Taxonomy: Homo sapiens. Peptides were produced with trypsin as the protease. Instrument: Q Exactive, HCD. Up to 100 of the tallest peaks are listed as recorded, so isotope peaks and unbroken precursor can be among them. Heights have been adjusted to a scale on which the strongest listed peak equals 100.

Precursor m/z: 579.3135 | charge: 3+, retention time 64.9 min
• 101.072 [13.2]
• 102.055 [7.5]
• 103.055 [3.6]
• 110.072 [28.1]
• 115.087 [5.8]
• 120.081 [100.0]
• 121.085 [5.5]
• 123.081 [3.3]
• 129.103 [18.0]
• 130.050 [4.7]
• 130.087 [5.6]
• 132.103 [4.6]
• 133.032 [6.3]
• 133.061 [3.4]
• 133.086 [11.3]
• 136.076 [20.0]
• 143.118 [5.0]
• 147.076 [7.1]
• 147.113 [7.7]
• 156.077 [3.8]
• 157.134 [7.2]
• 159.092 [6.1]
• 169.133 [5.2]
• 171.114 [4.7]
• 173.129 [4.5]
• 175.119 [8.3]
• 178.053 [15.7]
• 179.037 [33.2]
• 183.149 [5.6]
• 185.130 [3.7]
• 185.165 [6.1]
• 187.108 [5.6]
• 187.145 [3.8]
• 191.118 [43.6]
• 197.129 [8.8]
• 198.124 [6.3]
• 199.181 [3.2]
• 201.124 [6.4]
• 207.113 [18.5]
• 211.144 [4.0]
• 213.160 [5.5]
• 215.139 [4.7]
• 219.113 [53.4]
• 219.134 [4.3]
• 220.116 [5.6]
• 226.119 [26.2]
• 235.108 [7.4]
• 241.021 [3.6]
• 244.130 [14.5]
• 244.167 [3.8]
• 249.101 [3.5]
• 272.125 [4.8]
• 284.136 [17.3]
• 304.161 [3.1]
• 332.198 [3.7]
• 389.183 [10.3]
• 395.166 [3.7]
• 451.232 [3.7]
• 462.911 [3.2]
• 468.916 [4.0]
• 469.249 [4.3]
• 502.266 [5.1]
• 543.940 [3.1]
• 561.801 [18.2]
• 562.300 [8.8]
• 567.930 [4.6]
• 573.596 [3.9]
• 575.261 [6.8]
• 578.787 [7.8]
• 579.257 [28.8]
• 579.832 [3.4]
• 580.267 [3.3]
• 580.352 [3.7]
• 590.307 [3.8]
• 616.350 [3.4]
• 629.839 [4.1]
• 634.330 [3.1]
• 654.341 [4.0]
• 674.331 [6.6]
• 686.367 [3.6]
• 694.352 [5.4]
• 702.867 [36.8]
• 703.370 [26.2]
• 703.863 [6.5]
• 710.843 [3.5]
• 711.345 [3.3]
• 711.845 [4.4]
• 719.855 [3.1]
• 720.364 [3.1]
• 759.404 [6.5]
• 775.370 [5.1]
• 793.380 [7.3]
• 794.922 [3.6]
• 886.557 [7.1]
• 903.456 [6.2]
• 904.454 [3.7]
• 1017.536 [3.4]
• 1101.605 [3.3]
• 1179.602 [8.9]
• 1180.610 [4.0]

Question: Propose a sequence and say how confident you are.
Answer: FALPQYLKTVYQHQ
Estimated confidence: confident
Alternatives: none

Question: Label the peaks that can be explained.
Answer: 101.07 imm Q, 110.07 imm H, 120.08 imm F, 121.09 imm F iso1, 130.05 y1-17, 136.08 imm Y, 147.08 y1, 157.13 int AL-28, 173.13 int TV-28, 183.15 int LP-28, 185.13 int AL, 191.12 a2, 198.12 int PQ-28, 201.12 int TV, 211.14 int LP, 219.11 b2, 220.12 b2 iso1, 226.12 int PQ, 284.14 y2, 332.20 b3, 389.18 int PQY, 395.17 y3-17, 468.92 y11^3, 469.25 y11^3 iso1, 502.27 int LPQY, 575.26 y4, 590.31 y9^2, 654.34 y10^2, 674.33 y5, 694.35 y11-17^2, 702.87 y11^2, 703.37 y11^2 iso1, 759.40 y12^2, 775.37 y6, 794.92 y13^2, 903.46 y7, 904.45 y7 iso1, 1179.60 y9, 1180.61 y9 iso1